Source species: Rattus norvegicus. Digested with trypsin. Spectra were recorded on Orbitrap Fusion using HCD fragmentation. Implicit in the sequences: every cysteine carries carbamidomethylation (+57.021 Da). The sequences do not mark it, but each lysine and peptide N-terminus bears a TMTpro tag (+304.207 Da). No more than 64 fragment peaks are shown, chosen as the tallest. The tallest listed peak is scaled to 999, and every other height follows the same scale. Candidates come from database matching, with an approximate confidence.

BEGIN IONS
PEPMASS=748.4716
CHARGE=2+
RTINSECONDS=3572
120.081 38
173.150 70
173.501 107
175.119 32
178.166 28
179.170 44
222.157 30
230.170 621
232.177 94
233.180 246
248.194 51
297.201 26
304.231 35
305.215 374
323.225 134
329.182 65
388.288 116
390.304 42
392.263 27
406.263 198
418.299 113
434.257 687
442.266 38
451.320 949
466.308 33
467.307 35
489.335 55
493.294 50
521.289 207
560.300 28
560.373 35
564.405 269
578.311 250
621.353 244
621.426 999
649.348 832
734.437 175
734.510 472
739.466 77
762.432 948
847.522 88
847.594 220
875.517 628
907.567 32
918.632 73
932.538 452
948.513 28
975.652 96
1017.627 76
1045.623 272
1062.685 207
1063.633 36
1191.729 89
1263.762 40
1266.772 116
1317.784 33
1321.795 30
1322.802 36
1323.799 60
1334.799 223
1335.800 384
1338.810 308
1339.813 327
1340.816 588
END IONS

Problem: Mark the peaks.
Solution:
  451.320 y1 +K
  564.405 y2 +L
  621.426 y3 +G
  734.510 y4 +L
  847.594 y5 +L
  918.632 y6 +A
  975.652 y7 +G
  1062.685 y8 +S
  434.257 b1 +E
  521.289 b2 +S
  578.311 b3 +G
  649.348 b4 +A
  762.432 b5 +L
  875.517 b6 +L
  932.538 b7 +G
  1045.623 b8 +L
  560.300 b3-H2O
  406.263 a1
  493.294 a2
  621.353 a4
  734.437 a5
  847.522 a6
  1017.627 a8
  739.466 precursor-H2O 2+
  329.182 internal SGAL
  305.215 cleaved tag

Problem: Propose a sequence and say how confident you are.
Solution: ESGALLGLK
Probability: 0.99

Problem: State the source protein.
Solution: Regulating synaptic membrane exocytosis protein 1 (Rims1, Q9JIR4), residues 625 to 633.